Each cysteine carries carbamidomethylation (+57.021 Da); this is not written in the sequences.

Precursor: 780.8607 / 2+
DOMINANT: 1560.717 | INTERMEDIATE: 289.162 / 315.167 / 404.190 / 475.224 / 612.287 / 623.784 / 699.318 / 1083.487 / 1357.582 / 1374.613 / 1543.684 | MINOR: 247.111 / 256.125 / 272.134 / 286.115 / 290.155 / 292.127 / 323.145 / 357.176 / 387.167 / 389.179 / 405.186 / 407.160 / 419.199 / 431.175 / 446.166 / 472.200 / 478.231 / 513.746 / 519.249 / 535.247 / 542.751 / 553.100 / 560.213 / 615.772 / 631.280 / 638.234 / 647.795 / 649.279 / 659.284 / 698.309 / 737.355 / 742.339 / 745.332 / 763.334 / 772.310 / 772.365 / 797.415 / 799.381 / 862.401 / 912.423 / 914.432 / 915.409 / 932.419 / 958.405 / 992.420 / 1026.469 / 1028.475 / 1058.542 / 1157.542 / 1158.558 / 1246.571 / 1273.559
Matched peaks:
| m/z | ion |
|---|---|
| 289.16 | y2 +NR |
| 404.19 | y3 +N[Deamidated] |
| 475.22 | y4 +A |
| 612.29 | y5 +H |
| 699.32 | y6 +S |
| 912.42 | y8 +NV |
| 1026.47 | y9 +N |
| 513.75 | y9²⁺ |
| 1083.49 | y10 +G |
| 1246.57 | y11 +Y |
| 623.78 | y11²⁺ |
| 1374.61 | y12 +Q |
| 737.36 | y13²⁺ +V |
| 315.17 | b3 +SVQ |
| 478.23 | b4 +Y |
| 535.25 | b5 +G |
| 763.33 | b7 +NN |
| 862.40 | b8 +V |
| 1157.54 | b11 +SHA |
| 272.13 | y2-NH3 |
| 387.17 | y3-NH3 |
| 1357.58 | y12-NH3 |
| 631.28 | b6-H2O |
| 745.33 | b7-H2O |
| 932.42 | b9-NH3 |
| 1560.72 | parent |
| 286.12 | int. GNN |
| 292.13 | int. QY |
Possible identities: {"SVQYGNNVSHAN[Deamidated]NR": "very high"}
Chemical formula: C63H97N23O24 | Monoisotopic mass: 1559.7077 Da | Intensity explained: 75% | Bonds covered: 12 of 13 | From protein: Large ribosomal subunit protein bL28 (rpmB, Q57AP2) | Residues: 11-24

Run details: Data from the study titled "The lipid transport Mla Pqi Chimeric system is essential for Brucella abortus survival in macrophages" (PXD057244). Origin (species): Brucella abortus. Conditions of this sample: material: cell lysate; extract: Strep-tag affinity pull-down of MpcA (MagStrep XT beads). The proteins underwent trypsin digestion. Mass spectrometer used: timsTOF Pro.